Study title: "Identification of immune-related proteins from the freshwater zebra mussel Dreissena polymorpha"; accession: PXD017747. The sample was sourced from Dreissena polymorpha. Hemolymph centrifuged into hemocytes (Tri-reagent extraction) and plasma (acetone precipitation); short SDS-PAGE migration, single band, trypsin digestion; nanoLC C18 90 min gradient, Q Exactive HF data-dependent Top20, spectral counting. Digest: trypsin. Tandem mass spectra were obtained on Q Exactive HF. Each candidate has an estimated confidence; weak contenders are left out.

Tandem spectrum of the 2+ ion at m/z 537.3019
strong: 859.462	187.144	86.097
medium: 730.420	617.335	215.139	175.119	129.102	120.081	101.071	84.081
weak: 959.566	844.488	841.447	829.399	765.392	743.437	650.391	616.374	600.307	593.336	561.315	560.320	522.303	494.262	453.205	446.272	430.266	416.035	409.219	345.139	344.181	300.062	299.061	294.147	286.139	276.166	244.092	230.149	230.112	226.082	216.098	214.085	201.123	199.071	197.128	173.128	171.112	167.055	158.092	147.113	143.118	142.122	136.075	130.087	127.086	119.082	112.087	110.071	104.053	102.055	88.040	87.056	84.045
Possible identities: {"TIELGNGLTR": 0.99}
Modified residues: none
Elemental formula: C45H80N14O16
Calculated mass: 1072.5877 Da
Mass error: +1.5 ppm
Protein's organism: Dreissena polymorpha
Measured neutral mass: 1072.589 Da
Order not fixed by the main ion series: T1-I2, G7-L8
Ions assigned: Imm-E-H2O = 84.045; Imm-L/I = 86.097; Imm-N = 87.056; Imm-E = 102.055; Imm-R-NH3 = 112.087; int. LG-CO = 143.118; y1-NH3 = 158.092; int. LG = 171.112; y1 = 175.119; a2 = 187.144; b2-H2O = 197.128; b2 = 215.139; y2 = 276.166; b3 = 344.181; y4 = 446.272; y5 = 560.320; y6-NH3 = 600.307; y6 = 617.335; y7 = 730.420; y8-H2O = 841.447; y8 = 859.462